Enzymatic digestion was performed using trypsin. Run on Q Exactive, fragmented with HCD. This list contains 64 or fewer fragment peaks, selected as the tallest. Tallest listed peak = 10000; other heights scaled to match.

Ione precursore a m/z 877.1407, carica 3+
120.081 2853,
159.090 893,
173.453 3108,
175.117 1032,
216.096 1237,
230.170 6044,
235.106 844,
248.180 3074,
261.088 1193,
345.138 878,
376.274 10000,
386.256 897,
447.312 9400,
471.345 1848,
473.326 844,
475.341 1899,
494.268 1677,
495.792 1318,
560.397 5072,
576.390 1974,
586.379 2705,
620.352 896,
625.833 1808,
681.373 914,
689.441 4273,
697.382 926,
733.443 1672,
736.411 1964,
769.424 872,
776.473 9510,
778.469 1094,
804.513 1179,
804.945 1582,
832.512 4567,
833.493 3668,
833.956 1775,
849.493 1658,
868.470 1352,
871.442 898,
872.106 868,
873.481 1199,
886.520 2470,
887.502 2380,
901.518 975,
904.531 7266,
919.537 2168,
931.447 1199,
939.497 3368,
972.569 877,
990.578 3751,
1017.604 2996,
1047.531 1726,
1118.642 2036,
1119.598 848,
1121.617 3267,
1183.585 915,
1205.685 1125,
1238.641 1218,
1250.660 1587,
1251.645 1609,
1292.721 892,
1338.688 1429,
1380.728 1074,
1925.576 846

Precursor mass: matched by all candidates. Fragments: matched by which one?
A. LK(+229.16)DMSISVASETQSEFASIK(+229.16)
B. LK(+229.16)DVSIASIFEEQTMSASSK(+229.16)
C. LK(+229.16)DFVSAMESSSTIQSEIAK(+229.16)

The answer is C. Matched b and y fragment ions: 5 for A, 3 for B and 20 for C.

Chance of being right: 99%
Matched peaks: 376.274 [y(1)]; 776.473 [y(5)]; 447.312 [y(2)]; 904.531 [y(6)]; 230.170 [intact tag]; 560.397 [y(3)]; 832.512 [b(5)]; 689.441 [y(4)]; 990.578 [b(7)]; 1121.617 [b(8)]; 1017.604 [y(7)]; 120.081 [imm. F]; 586.379 [b(3)]; 886.520 [y(6)-H2O]; 887.502 [y(6)-NH3]; 919.537 [b(6)]; 1118.642 [y(8)]; 471.345 [b(2)]; 625.833 [b(9)²⁺]; 733.443 [b(4)]; 1250.660 [b(9)]; 495.792 [b(7)²⁺]; 216.096 [QS internal]; 261.088 [ME internal]; 804.513 [a(5)]; 1205.685 [y(9)]; 901.518 [b(6)-H2O]; 681.373 [y(11)-H2O²⁺]; 1292.721 [y(10)]; 345.138 [QSE internal]; 972.569 [b(7)-H2O]